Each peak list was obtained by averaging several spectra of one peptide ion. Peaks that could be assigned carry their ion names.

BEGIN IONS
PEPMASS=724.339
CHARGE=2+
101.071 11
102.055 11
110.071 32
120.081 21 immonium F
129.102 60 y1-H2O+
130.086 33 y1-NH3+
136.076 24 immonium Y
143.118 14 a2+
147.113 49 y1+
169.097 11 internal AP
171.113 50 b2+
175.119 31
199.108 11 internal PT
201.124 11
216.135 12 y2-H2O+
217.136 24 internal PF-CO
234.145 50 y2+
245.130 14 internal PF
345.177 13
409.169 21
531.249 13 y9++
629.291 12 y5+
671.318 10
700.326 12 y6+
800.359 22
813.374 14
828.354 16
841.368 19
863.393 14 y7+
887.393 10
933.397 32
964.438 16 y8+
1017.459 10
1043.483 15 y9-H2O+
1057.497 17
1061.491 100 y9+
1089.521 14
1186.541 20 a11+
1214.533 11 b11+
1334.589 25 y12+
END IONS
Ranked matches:
#1 IGTDPTYAPFESK, carrying a sodium ion in place of a proton (+21.982 Da) at an undetermined site - 0.99
Protein: Histidine-binding periplasmic protein (hisJ, P0AEU0)
Location: 30-42
Species: Escherichia coli

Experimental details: The biological material was derived from Escherichia coli. Peptide fragmentation: HCD.